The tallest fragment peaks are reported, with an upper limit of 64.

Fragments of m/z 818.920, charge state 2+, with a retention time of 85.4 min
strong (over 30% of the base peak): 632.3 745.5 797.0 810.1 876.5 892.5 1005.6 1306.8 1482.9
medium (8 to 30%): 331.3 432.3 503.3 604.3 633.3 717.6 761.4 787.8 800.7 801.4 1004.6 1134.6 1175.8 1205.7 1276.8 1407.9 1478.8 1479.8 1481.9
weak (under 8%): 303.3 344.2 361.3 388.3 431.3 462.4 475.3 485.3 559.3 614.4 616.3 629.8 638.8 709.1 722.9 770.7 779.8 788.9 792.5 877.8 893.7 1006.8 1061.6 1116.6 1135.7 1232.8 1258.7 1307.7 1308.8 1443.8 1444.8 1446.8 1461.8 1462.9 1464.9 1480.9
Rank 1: (tmt)-TTAEIMQGNTWR, probability 99%
Modified residues: a TMT 6/10/11-plex tag on the N-terminus; Calculated mass: 1635.8242 Da; Bonds covered: 11 of 11; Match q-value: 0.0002; Organism: Paratrimastix pyriformis
Ion assignments:
| m/z | ion |
|---|---|
| 361.3 | y2+ |
| 462.4 | y3+ |
| 761.4 | y6+ |
| 892.5 | y7+ |
| 1005.6 | y8+ |
| 1134.6 | y9+ |
| 1205.7 | y10+ |
| 1306.8 | y11+ |
| 331.3 | b1+ |
| 432.3 | b2+ |
| 503.3 | b3+ |
| 632.3 | b4+ |
| 745.5 | b5+ |
| 876.5 | b6+ |
| 1004.6 | b7+ |
| 1061.6 | b8+ |
| 1175.8 | b9+ |
| 1276.8 | b10+ |
| 1462.9 | b11+ |
| 344.2 | y2-NH3+ |
| 616.3 | y5-NH3+ |
| 1116.6 | y9-H2O+ |
| 485.3 | b3-H2O+ |
| 614.4 | b4-H2O+ |
| 1258.7 | b10-H2O+ |
| 303.3 | a1+ |
| 475.3 | a3+ |
| 604.3 | a4+ |
| 717.6 | a5+ |
| 810.1 | p-H2O++ |
| 1135.7 | y9+ 13C |
| 1307.7 | y11+ 13C |

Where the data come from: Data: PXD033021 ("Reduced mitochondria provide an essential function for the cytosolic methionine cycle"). The origin of the sample is Paratrimastix pyriformis. Peptides were produced with trypsin as the protease. Instrument used: Orbitrap Fusion. Fragmentation used: CID. MS2 resolution: low (0.5 m/z tolerance).